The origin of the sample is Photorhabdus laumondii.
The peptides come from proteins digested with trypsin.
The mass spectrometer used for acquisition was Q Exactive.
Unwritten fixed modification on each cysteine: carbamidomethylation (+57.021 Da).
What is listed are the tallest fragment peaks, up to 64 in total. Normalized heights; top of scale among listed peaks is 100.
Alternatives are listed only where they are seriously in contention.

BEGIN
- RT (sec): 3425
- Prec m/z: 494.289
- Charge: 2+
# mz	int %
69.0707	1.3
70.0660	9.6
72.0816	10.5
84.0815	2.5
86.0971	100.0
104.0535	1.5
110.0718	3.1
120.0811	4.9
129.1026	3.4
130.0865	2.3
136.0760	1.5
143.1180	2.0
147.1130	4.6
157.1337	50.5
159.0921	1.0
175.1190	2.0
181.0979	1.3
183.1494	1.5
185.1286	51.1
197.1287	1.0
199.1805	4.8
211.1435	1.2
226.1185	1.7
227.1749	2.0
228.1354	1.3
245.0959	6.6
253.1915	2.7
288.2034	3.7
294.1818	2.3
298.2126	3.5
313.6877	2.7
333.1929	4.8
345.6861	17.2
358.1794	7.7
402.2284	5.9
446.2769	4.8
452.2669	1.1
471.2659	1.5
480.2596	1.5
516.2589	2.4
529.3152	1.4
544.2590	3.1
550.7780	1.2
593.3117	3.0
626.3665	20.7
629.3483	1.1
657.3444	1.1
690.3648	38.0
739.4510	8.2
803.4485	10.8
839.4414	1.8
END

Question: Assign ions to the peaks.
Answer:
* 70.0660 = imm(P)
* 84.0815 = imm(K-NH3)
* 86.0971 = imm(L/I)
* 104.0535 = imm(M)
* 129.1026 = y1-H2O
* 130.0865 = y1-NH3
* 147.1130 = y1
* 157.1337 = a2
* 159.0921 = imm(W)
* 183.1494 = internal LP-CO
* 185.1286 = b2
* 199.1805 = internal LL-CO
* 211.1435 = internal LP
* 227.1749 = internal LL
* 245.0959 = internal PM[+15.9949]
* 298.2126 = b3
* 313.6877 = y5-CH4SO++
* 333.1929 = y2
* 345.6861 = y5++
* 358.1794 = internal LPM[+15.9949]
* 402.2284 = y6++
* 446.2769 = y3
* 471.2659 = internal LLPM[+15.9949]
* 529.3152 = y4-CH4SO
* 544.2590 = internal PM[+15.9949]LW
* 593.3117 = y4
* 626.3665 = y5-CH4SO
* 690.3648 = y5
* 739.4510 = y6-CH4SO
* 803.4485 = y6

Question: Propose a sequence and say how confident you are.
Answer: ALLPM[+15.9949]LWK, very high, 99%